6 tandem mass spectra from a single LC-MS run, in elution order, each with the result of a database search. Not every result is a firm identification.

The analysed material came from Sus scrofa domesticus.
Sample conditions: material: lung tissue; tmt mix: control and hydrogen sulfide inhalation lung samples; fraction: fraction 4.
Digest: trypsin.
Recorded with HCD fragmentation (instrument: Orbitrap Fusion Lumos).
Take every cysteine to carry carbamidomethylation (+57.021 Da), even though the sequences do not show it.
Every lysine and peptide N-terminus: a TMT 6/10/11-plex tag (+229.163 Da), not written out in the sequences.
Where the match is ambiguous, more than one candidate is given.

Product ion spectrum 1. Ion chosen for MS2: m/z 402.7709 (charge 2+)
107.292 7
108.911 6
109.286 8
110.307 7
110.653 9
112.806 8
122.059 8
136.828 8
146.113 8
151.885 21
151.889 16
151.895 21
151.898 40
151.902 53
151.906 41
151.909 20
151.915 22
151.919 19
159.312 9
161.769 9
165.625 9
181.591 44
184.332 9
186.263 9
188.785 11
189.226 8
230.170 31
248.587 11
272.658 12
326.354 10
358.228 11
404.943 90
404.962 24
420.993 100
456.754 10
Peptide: no peptide assigned

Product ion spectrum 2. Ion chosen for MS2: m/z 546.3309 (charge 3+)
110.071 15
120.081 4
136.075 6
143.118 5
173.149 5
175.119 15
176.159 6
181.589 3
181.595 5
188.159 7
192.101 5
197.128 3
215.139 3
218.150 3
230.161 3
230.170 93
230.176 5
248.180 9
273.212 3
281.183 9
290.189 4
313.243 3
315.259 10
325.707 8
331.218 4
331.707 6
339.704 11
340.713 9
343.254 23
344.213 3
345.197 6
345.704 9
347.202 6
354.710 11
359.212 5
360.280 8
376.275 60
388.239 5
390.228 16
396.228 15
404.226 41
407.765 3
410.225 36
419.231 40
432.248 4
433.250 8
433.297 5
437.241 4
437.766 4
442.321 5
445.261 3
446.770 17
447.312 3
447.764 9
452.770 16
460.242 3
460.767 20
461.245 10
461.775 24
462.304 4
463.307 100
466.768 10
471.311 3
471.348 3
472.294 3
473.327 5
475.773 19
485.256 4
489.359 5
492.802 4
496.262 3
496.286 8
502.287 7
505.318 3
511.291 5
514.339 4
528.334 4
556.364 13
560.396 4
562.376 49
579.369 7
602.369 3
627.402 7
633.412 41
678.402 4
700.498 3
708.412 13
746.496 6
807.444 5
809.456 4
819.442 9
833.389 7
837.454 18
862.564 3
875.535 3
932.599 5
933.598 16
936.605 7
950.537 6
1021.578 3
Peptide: LTFSEAIRNK
Probability: 0.30
Explained peaks:
120.08,immonium F
230.17,tag ion
315.26,a1
343.25,b1
376.28,y1
432.25,y9 3+
678.40,b4
807.44,b5

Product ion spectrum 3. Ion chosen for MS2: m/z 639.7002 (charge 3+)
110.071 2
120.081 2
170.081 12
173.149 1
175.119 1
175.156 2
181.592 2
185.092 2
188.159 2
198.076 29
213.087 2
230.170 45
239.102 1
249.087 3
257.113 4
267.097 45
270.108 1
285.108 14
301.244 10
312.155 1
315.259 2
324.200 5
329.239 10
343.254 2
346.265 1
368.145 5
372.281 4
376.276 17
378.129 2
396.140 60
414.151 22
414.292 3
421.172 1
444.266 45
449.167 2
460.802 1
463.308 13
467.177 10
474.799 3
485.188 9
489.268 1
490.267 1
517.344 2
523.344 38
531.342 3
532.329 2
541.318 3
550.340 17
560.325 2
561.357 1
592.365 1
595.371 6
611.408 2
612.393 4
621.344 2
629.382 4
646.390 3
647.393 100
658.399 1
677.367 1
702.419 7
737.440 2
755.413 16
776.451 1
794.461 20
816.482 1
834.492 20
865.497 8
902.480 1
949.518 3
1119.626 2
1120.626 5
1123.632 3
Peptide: unknown

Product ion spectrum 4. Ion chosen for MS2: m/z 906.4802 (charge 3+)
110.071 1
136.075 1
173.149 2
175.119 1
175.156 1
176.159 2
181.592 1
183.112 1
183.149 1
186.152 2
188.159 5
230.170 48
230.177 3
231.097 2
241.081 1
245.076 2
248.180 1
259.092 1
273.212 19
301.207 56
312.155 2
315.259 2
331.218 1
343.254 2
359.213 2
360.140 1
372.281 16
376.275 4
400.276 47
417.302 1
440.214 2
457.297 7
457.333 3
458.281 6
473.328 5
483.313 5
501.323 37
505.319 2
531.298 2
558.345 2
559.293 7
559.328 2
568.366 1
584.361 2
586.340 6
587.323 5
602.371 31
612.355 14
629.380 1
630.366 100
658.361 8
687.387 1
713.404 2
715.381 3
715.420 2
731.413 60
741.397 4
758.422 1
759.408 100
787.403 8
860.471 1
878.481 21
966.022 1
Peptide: IDEAEPLNDEELEEKEK
Probability: 0.75
Explained peaks:
230.17,tag ion
315.26,a1
343.25,b1
376.28,y1
458.28,b2
505.32,y2
559.33,a3
587.32,b3
630.37,a4
658.36,b4
759.41,a5
787.40,b5
966.02,y12 2+

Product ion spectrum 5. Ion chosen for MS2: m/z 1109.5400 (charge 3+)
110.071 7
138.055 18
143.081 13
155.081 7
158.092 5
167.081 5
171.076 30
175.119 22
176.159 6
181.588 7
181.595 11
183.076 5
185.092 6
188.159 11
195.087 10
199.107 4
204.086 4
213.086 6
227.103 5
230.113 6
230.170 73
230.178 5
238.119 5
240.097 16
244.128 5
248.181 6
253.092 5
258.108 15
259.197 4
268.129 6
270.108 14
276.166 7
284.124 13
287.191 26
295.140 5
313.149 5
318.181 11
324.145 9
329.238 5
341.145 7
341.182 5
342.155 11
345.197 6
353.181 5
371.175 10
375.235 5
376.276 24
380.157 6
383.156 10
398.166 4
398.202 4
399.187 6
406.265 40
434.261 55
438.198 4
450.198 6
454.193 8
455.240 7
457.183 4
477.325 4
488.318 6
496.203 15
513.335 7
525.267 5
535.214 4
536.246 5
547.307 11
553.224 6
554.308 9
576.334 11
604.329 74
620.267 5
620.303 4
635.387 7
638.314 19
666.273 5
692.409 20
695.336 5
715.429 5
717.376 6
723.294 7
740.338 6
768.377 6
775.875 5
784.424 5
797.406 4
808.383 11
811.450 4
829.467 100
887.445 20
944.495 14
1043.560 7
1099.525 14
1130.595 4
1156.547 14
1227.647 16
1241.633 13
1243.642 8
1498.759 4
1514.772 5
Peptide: unassigned

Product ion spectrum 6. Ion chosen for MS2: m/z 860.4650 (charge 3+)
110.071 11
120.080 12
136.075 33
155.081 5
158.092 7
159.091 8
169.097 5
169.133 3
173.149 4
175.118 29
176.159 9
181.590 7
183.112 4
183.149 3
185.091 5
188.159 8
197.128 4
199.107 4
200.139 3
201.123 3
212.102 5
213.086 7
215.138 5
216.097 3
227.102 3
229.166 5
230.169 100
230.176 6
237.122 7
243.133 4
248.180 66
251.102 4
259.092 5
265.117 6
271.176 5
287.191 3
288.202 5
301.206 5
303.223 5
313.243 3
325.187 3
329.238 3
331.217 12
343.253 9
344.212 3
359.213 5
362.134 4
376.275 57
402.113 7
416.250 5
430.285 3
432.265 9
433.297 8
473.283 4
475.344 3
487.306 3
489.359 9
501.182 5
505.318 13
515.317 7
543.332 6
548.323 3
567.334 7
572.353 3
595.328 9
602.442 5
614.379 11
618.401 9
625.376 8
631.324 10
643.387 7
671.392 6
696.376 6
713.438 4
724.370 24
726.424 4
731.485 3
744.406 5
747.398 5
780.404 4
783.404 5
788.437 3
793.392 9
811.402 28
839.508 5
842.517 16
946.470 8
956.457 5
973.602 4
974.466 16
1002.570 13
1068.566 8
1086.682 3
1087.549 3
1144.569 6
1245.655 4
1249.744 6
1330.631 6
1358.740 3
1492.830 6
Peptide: none found